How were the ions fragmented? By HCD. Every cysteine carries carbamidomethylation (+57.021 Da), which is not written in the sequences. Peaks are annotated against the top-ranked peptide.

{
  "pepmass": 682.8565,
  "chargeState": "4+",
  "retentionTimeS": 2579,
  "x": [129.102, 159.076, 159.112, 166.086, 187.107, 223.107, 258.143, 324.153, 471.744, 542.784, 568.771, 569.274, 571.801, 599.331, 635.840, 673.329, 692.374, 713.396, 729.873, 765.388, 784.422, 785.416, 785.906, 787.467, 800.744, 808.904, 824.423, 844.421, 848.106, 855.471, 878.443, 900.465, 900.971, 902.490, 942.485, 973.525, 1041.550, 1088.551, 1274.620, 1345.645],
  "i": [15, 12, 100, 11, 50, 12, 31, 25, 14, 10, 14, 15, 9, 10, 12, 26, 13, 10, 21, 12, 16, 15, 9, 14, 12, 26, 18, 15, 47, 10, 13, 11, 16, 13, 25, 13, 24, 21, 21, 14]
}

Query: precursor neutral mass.
2727.397 Da, the result of (m/z minus 1.00728) times 4.

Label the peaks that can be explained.
129.102 (y1-H2O), 159.076 (int(AS)), 159.112 (a2), 187.107 (b2), 258.143 (b3), 635.840 (b15++), 673.329 (y12++), 692.374 (b16++), 729.873 (y13++), 765.388 (y14++), 785.416 (b18++), 787.467 (y6), 800.744 (y24+++), 808.904 (y15++), 824.423 (y25+++), 844.421 (y16++), 848.106 (y26+++), 878.443 (b20++), 902.490 (y7), 973.525 (y8), 1041.550 (b12), 1088.551 (y9), 1274.620 (y11), 1345.645 (y12)

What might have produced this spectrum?
SVAAGGKKAEAAASALADADADLEERLK, probability 99%